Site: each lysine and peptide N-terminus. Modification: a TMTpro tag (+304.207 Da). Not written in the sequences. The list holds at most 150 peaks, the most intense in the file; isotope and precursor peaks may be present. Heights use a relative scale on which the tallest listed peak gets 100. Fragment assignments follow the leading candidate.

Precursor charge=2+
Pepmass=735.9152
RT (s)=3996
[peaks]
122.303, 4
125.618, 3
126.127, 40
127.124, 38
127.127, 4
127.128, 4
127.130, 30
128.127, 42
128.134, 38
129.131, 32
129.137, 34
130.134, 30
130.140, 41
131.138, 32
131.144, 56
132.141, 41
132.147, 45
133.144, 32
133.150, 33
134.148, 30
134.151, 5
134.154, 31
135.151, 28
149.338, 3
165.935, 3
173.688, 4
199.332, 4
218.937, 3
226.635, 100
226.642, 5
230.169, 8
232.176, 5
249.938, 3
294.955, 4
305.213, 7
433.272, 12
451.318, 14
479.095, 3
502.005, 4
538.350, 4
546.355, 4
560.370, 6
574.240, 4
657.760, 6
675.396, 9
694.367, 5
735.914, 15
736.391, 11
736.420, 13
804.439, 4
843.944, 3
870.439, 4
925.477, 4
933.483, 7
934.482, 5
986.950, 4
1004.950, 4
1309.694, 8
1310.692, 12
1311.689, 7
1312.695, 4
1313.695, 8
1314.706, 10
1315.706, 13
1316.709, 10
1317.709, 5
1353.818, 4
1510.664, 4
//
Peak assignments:
131.144  tag reporter
132.147  tag reporter
128.127  tag reporter
132.141  tag reporter
130.140  tag reporter
126.127  tag reporter
127.124  tag reporter
128.134  tag reporter
129.137  tag reporter
133.150  tag reporter
131.138  tag reporter
129.131  tag reporter
133.144  tag reporter
134.154  tag reporter
130.134  tag reporter
134.148  tag reporter
127.130  tag reporter
135.151  tag reporter
735.914  p++
451.318  y1
736.420  p++ iso1
433.272  b1
675.396  b3
305.213  whole tag
933.483  b5
934.482  b5 iso1
134.151  tag reporter
127.127  tag reporter
538.350  y2
804.439  b4
925.477  y5
127.128  tag reporter
546.355  b2
Assignment: QLEEESK
Estimated confidence: almost certain
Mods: only the fixed ones; Precursor mass error: -4.4 ppm; Matched intensity: 73%; Bonds covered: 6 of 6; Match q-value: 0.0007; Order not shown by the fragments: none

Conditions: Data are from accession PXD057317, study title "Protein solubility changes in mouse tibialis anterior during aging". Sampled organism(s): Mus musculus. Recorded for this sample: material: tibialis anterior muscle; fraction: 42. Protease for the digest: trypsin. The fragmentation method was HCD, and the measurements were made on Orbitrap Exploris 480.